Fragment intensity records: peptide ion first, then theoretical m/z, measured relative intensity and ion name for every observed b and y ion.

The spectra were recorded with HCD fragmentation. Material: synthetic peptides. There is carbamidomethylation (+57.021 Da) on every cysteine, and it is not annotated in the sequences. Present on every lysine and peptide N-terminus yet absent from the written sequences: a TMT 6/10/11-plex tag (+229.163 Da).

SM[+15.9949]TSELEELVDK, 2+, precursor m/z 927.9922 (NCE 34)
376.276 100.0% (y1)
491.303 24.0% (y2)
317.202 17.0% (b1)
590.371 13.0% (y3)
703.455 12.0% (y4)
832.498 9.0% (y5)
1290.699 8.0% (y9)
961.540 7.0% (y6)
781.360 6.0% (b5)
1074.624 6.0% (y7)
464.238 4.0% (b2)
1152.529 4.0% (b8)
1391.747 4.0% (y10)
1479.709 4.0% (b11)
565.285 3.0% (b3)
894.444 3.0% (b6)
1023.487 3.0% (b7)
1203.667 3.0% (y8)
1265.613 3.0% (b9)
652.317 2.0% (b4)
1364.682 2.0% (b10)

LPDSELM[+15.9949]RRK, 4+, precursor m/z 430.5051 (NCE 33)
388.896 100.0% (y7+++)
343.254 67.1% (b1)
555.334 65.9% (b3)
316.871 20.7% (y5+++)
459.589 14.6% (y9+++)
376.276 7.3% (y1)
771.409 7.3% (b5)
642.366 6.1% (b4)
266.692 3.7% (y2++)
688.880 3.7% (y9++)
448.582 2.4% (b9+++)
344.743 1.2% (y3++)
418.260 1.2% (y4++)
474.802 1.2% (y5++)
582.840 1.2% (y7++)

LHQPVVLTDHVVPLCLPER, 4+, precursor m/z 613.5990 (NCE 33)
884.466 100.0% (y7)
304.690 38.0% (b3++)
480.313 37.0% (b2)
616.864 37.0% (b9++)
608.372 35.0% (b3)
457.264 30.0% (b10+++)
983.534 25.0% (y8)
402.750 18.0% (b5++)
674.329 17.0% (y5)
685.393 17.0% (b10++)
442.737 14.0% (y7++)
490.287 12.0% (b11+++)
452.284 10.0% (b6++)
824.448 10.0% (y14++)
922.509 10.0% (y16++)
343.254 8.0% (b1)
401.214 8.0% (y3)
734.927 8.0% (b11++)
175.119 7.0% (y1)
353.216 7.0% (b4++)
787.413 7.0% (y6)
514.298 6.0% (y4)
1082.603 6.0% (y9)
1232.720 6.0% (b9)
240.660 4.0% (b2++)
523.310 4.0% (b12+++)
774.914 4.0% (y13++)
784.462 3.0% (b12++)

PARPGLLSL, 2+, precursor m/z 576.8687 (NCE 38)
219.134 100.0% (y2)
511.321 88.9% (b8++)
132.102 77.8% (y1)
467.805 66.7% (b7++)
411.263 44.4% (b6++)
554.361 33.3% (b3)
599.376 33.3% (y6)
398.260 22.2% (b2)
708.435 22.2% (b5)
755.477 22.2% (y7)
821.519 22.2% (b6)
332.218 11.1% (y3)
826.515 11.1% (y8)

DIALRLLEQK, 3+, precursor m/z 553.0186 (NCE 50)
529.318 100.0% (b3)
345.197 88.0% (b1)
458.281 56.0% (b2)
376.276 35.0% (y1)
642.402 25.0% (b4)
504.334 21.0% (y2)
633.377 19.0% (y3)
399.755 14.0% (b5++)
746.461 12.0% (y4)
641.390 6.0% (b9++)
577.361 5.0% (b8++)
859.545 5.0% (y5)
656.929 3.0% (y9++)

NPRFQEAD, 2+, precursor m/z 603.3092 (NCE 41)
344.213 100.0% (b1)
862.405 66.3% (y7)
501.272 54.6% (b6++)
134.045 22.1% (y1)
205.082 17.4% (y2)
744.435 16.3% (b4)
436.751 14.0% (b5++)
536.790 10.5% (b7++)
372.721 7.0% (b4++)
441.266 7.0% (b2)
765.353 4.7% (y6)
1001.537 4.7% (b6)
597.367 3.5% (b3)
872.494 3.5% (b5)

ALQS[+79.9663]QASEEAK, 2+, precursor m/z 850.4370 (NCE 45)
301.207 100.0% (b1)
414.291 44.0% (b2)
376.276 37.0% (y1)
447.313 25.0% (y2)
542.350 23.0% (b3)
576.355 13.0% (y3)
792.430 10.0% (y5)
705.398 7.0% (y4)
863.467 7.0% (y6)

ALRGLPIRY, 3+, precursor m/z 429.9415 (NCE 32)
548.319 100.0% (y4)
370.753 68.0% (b5++)
475.821 50.0% (b7++)
285.700 27.0% (b3++)
718.425 25.0% (y6)
419.279 24.0% (b6++)
274.663 20.0% (y4++)
414.291 18.0% (b2)
301.207 14.0% (b1)
314.211 11.0% (b4++)
182.081 10.0% (y1)
451.266 9.0% (y3)
661.403 7.0% (y5)
494.309 6.0% (y8++)
338.182 5.0% (y2)
740.498 2.0% (b5)
437.767 1.0% (y7++)

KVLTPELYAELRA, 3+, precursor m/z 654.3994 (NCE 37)
400.294 100.0% (b3++)
450.818 67.0% (b4++)
343.752 66.0% (b2++)
359.240 61.0% (y3)
563.865 57.0% (b6++)
620.407 44.0% (b7++)
1061.563 38.0% (y9)
294.218 37.0% (b1++)
835.467 18.0% (y7)
701.939 17.0% (b8++)
722.383 17.0% (y6)
559.320 14.0% (y5)
587.428 12.0% (b1)
1162.610 10.0% (y10)
686.497 9.0% (b2)
488.283 8.0% (y4)
737.458 8.0% (b9++)
799.581 8.0% (b3)
801.979 8.0% (b10++)
900.628 8.0% (b4)
964.510 7.0% (y8)
1275.694 6.0% (y11)
246.156 4.0% (y2)
1374.763 4.0% (y12)
531.285 3.0% (y9++)
1126.724 3.0% (b6)
1239.808 1.0% (b7)

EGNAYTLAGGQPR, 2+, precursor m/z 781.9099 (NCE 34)
359.213 100.0% (b1)
1204.607 100.0% (y12)
272.172 50.0% (y2)
530.277 50.0% (b3)
601.314 50.0% (b4)
764.378 50.0% (b5)
799.442 50.0% (y8)
865.425 50.0% (b6)
962.505 50.0% (y9)
1049.547 50.0% (b8)
1291.648 50.0% (b11)
175.119 25.0% (y1)
514.273 25.0% (y5)
585.310 25.0% (y6)
978.509 25.0% (b7)

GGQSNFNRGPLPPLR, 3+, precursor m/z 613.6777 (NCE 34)
175.119 100.0% (y1)
679.362 80.0% (b11++)
482.309 36.0% (y4)
545.783 31.0% (b8++)
832.957 27.0% (b14++)
749.467 25.0% (y7)
574.294 24.0% (b9++)
673.347 19.0% (b5)
472.272 12.0% (b3)
692.445 12.0% (y6)
727.889 10.0% (b12++)
241.658 9.0% (y4++)
776.415 9.0% (b13++)
385.256 8.0% (y3)
776.921 8.0% (y14++)
559.304 7.0% (b4)
622.820 5.0% (b10++)
287.192 4.0% (b1)
820.415 4.0% (b6)
344.213 3.0% (b2)
453.288 3.0% (y8++)
510.309 3.0% (y9++)
583.843 3.0% (y10++)
640.865 3.0% (y11++)
934.458 3.0% (b7)
288.203 2.0% (y2)
684.381 2.0% (y12++)
346.726 1.0% (y6++)
748.410 1.0% (y13++)

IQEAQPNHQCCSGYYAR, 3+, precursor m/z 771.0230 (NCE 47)
600.355 100.0% (b3)
471.313 57.0% (b2)
343.254 52.0% (b1)
671.393 50.0% (b4)
175.119 42.0% (y1)
799.451 37.0% (b5)
1036.397 16.0% (y8)
716.336 12.0% (y6)
876.367 11.0% (y7)
1164.456 10.0% (y9)
246.156 9.0% (y2)
629.304 9.0% (y5)
409.219 8.0% (y3)
1010.547 6.0% (b7)
574.307 4.0% (b8++)
1301.515 2.0% (y10)

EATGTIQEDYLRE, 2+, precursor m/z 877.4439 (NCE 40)
580.309 100.0% (y4)
359.213 72.0% (b1)
689.367 65.0% (b5)
430.250 36.0% (b2)
802.451 26.0% (b6)
588.319 20.0% (b4)
531.298 19.0% (b3)
695.336 17.0% (y5)
1174.579 16.0% (b9)
304.162 14.0% (y2)
930.509 12.0% (b7)
417.246 9.0% (y3)
952.437 6.0% (y7)
1223.590 6.0% (y10)
1395.675 6.0% (y12)
1324.638 5.0% (y11)
824.378 4.0% (y6)
1059.552 4.0% (b8)
1065.521 4.0% (y8)
803.917 2.0% (b12++)

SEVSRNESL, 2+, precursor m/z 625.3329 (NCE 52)
446.245 100.0% (b2)
545.313 38.0% (b3)
317.202 27.0% (b1)
632.345 17.0% (b4)
132.102 15.0% (y1)
219.134 11.0% (y2)
394.727 6.0% (b5++)
804.421 3.0% (y7)
618.321 2.0% (y5)
705.353 2.0% (y6)
451.748 1.0% (b6++)
933.464 1.0% (y8)